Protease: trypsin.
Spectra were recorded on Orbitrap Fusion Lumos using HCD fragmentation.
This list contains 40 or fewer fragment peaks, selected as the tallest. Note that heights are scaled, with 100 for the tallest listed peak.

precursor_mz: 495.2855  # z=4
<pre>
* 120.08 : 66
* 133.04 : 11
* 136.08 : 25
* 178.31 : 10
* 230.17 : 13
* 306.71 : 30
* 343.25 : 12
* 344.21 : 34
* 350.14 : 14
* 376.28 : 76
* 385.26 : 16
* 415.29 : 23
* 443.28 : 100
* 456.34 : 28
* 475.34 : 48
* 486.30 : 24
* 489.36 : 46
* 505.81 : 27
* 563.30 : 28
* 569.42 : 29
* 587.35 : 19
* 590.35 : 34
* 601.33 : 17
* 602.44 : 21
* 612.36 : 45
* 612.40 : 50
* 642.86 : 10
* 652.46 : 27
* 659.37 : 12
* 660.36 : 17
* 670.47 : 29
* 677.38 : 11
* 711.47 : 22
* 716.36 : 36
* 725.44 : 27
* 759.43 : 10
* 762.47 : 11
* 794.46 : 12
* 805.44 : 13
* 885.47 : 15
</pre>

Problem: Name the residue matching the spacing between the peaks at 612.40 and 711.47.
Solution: The difference is 99.07, which corresponds to valine (V), residue mass 99.07.

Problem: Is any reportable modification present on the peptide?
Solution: Affirmative: a TMT 6/10/11-plex tag on the N-terminus and a TMT 6/10/11-plex tag on K13.

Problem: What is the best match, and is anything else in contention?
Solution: [TMT6plex]-NVFSQYGEIVHVK[TMT6plex] [99%]

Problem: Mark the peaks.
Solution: y1+ 376.28; y2+ 475.34; y3+ 612.40; y3++ 306.71; y4+ 711.47; y7++ 505.81; y8++ 587.35; b1+ 344.21; b2+ 443.28; b3+ 590.35; b4+ 677.38; b5+ 805.44; y9-NH3++ 642.86; y11-H2O++ 759.43; b4-H2O+ 659.37; b4-NH3+ 660.36; a2+ 415.29; internal YGE 350.14; F immonium 120.08; Y immonium 136.08; whole tag 230.17
Further peaks fit a co-eluting peptide: [TMT6plex]-IILTVDDTPIR, 3+, precursor 495.64. Ions: y3+ 385.26; b2+ 456.34; y4+ 486.30; b3+ 569.42; y5+ 601.33; b4+ 670.47; y6+ 716.36